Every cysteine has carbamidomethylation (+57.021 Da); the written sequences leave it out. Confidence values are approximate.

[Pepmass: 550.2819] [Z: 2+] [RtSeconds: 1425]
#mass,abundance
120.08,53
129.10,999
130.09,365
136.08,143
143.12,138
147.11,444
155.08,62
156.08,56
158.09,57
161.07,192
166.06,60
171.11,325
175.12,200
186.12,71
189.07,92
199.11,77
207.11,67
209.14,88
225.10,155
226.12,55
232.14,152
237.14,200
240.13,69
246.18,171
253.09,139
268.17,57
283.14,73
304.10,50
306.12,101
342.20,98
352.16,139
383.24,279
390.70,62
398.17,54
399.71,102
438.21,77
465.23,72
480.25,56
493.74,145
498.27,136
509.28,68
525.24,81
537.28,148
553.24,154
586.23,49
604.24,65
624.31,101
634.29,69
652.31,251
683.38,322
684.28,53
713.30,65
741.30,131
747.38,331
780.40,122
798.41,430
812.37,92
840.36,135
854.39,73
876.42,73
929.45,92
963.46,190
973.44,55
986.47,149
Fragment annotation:
y1 +K: 147.11
y2 +V: 246.18
y3 +H: 383.24
y4 +D: 498.27
y6 +GK: 683.38
y6^2: 342.20
y7 +N[Deamidated]: 798.41
y7^2: 399.71
y8 +M: 929.45
y8^2: 465.23
y9 +G: 986.47
y9^2: 493.74
b2 +LG: 171.11
b8: 854.39
y1-H2O: 129.10
y1-NH3: 130.09
y4-H2O: 480.25
y7-H2O: 780.40
y7-H2O^2: 390.70
a2: 143.12
int GMN[Deamidated]: 304.10
int DHV: 352.16
int GKDH: 438.21
Assignment: LGMN[Deamidated]GKDHVK 99%
Chemical formula: C46H78N14O15S
Mass error: +0.1 ppm
Explained intensity: 53%
Taxon: Treponema denticola
Measured neutral mass: 1098.549 Da
Order not shown by the fragments: G5-K6

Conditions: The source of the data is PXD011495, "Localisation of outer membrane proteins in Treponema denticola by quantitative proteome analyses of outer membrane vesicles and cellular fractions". Sample species: Treponema denticola ATCC 35405. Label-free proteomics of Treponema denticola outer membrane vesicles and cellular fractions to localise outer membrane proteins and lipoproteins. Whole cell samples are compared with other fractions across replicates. Conditions of this sample: strain: ATCC 35405. Peptides were generated by digestion with trypsin. Acquisition details: instrument Q Exactive, fragmentation HCD.